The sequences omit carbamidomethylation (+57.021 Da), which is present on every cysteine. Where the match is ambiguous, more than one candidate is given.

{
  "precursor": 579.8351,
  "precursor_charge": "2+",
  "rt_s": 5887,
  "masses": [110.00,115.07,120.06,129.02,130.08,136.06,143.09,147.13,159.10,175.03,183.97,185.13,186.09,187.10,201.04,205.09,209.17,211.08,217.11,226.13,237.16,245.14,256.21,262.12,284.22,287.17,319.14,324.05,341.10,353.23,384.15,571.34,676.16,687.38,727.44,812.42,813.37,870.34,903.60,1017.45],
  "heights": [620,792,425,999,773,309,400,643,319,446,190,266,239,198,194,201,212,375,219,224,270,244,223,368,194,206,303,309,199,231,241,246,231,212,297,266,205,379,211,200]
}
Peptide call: [Carbamyl]-VIARPFIGDK - 90%
PTMs: carbamylation on the N-terminus
Molecular formula: C53H87N15O14
Theoretical neutral mass: 1157.6557 Da
Share of listed intensity explained: 37%
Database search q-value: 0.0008
Precursor neutral mass: 1157.656 Da
Fragment matches:
  129.02 y1-H2O
  115.07 a1
  147.13 y1
  120.06 F immonium
  143.09 b1
  262.12 y2
  319.14 y3
  727.44 b6
  245.14 y2-NH3
  256.21 b2
  903.60 y8

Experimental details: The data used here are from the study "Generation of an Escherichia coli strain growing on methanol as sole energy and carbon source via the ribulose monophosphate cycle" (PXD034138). The sample is from Escherichia coli. The sample: material: cells. Protein cleavage by trypsin. Acquired on Orbitrap Fusion Lumos. Low-resolution MS/MS; allow 0.5 m/z on fragment masses.